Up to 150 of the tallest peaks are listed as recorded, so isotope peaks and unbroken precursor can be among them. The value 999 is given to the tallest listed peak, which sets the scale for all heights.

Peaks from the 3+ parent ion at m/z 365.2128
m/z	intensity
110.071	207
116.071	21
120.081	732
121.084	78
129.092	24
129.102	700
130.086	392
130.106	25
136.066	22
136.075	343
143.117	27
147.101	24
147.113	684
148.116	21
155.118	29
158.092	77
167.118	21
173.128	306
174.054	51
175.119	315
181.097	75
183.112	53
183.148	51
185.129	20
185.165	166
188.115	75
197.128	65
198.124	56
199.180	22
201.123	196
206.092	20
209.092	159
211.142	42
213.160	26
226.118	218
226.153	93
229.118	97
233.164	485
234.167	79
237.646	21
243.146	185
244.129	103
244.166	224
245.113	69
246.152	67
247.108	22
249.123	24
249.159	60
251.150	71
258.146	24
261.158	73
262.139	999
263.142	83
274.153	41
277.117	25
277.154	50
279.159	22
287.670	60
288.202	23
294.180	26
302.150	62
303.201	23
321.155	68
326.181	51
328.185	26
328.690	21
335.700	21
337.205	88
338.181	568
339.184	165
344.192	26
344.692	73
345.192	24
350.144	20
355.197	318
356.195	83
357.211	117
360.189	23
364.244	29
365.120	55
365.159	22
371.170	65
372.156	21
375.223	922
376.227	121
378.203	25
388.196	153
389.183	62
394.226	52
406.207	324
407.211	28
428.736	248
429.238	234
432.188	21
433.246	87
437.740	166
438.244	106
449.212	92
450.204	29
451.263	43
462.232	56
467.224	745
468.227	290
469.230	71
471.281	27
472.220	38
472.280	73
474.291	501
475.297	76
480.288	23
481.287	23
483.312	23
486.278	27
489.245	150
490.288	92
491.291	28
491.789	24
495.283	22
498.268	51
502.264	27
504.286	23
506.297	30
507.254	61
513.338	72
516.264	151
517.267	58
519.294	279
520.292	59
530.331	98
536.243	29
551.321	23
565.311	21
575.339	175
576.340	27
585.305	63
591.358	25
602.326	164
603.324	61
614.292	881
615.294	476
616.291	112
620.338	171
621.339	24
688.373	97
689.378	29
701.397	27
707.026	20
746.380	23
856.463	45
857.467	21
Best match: NKYLTVIDK
Reliability: high
Runners-up: none in contention
Modifications: none
Calculated monoisotopic mass: 1092.6179 Da
Precursor error: -1.2 ppm
Matched intensity: 39%
Backbone bonds with an ion: 8 of 8
Protein match: Thyrotropin receptor (TSHR, P16473)
Location: 210-218
Order taken from the database: none
What each peak is:
  129.102 y(1)-18
  130.086 y(1)-17
  130.106 y(1)-18 13C
  136.075 immonium Y
  147.113 y(1)
  148.116 y(1) 13C
  188.115 y(3)^2
  226.118 b(2)-17
  237.646 y(4)^2
  243.146 b(2)
  244.129 y(2)-18
  245.113 y(2)-17
  262.139 y(2)
  263.142 y(2) 13C
  328.185 int. VID
  357.211 y(3)-18
  360.189 int. YLT-18
  375.223 y(3)
  376.227 y(3) 13C
  378.203 int. YLT
  388.196 b(3)-18
  389.183 b(3)-17
  406.207 b(3)
  407.211 b(3) 13C
  474.291 y(4)
  475.297 y(4) 13C
  481.287 y(8)-18^2
  490.288 y(8)^2
  502.264 b(4)-17
  506.297 int. KYLT
  519.294 b(4)
  520.292 b(4) 13C
  575.339 y(5)
  576.340 y(5) 13C
  602.326 b(5)-18
  620.338 b(5)
  621.339 b(5) 13C
  701.397 b(6)-18

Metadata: Sample organism: Homo sapiens. Protein digestion was performed with trypsin. Fragmentation mode: HCD.